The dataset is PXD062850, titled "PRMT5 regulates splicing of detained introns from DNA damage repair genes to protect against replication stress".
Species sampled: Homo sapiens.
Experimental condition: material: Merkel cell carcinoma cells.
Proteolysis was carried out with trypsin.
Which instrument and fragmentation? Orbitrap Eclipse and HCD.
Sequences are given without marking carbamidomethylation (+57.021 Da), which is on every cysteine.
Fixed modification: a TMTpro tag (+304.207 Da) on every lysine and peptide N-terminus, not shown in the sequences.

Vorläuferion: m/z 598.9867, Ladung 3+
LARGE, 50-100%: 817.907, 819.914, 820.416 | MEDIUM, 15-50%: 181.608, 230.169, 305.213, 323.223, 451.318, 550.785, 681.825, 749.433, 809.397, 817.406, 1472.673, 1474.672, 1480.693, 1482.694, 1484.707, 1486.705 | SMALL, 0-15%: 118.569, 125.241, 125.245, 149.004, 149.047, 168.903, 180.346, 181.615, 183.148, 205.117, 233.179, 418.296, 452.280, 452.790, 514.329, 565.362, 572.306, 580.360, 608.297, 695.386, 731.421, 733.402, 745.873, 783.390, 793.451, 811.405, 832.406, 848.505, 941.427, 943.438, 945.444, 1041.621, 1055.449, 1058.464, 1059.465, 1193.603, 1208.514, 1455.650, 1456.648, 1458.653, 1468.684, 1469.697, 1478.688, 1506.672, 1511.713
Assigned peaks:
whole tag 305.21
y_1 451.32
b_1 452.28
y_2 580.36
y_3 695.39
b_4 793.45
Assignment: FNQVLGDDEK and a sodium ion in place of a proton (+21.982 Da), position not fixed by the fragments (weak, 40%)